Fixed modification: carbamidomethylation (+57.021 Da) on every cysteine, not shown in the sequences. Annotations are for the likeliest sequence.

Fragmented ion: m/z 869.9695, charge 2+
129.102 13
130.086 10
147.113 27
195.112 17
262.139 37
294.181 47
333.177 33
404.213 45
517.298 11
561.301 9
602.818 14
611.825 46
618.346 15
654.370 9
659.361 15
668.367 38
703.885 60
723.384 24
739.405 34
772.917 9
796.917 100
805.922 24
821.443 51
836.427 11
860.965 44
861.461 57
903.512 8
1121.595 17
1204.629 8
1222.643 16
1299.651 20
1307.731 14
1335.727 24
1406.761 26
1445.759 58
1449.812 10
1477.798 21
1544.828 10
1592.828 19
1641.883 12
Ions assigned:
129.102	y1-H2O+
130.086	y1-NH3+
147.113	y1+
195.112	b2+
262.139	y2+
294.181	b3+
333.177	y3+
404.213	y4+
517.298	y5+
561.301	b11++
602.818	b12-H2O++
611.825	b12++
618.346	y6+
659.361	b13-H2O++
668.367	b13++
703.885	b14++
723.384	y14++
739.405	b15++
772.917	y15++
796.917	b16++
821.443	y16++
836.427	b8+
860.965	precursor-H2O++
861.461	precursor-NH3++
903.512	y9+
1121.595	b11+
1204.629	b12-H2O+
1222.643	b12+
1307.731	a13+
1335.727	b13+
1406.761	b14+
1445.759	y14+
1449.812	a15+
1477.798	b15+
1544.828	y15+
1592.828	b16+
1641.883	y16+
Call: PPVPSSRDTALTIAADK
ID confidence: very strong
Competing matches: nothing close
Modified residues: none | Molecular formula: C75H127N21O26 | Precursor error: -1.0 ppm | Backbone bonds with an ion: 10 of 16 | From protein: Ankyrin repeat domain-containing protein 17 isoform X1 (LOC113496677, A0A7E5VUF2) | Measured neutral mass: 1737.924 Da | Residues whose order the peaks leave open: P4-D8, T9-L11

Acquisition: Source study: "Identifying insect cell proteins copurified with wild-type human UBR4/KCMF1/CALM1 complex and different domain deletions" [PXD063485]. Derived from Trichoplusia ni. Sample details: strain: High Five cells; material: purified recombinant human UBR4/KCMF1/CALM1 complex with copurified insect proteins; extract: HisTrap affinity and size-exclusion purification. Protease for the digest: trypsin. Acquisition details: instrument Orbitrap Exploris 480, fragmentation HCD.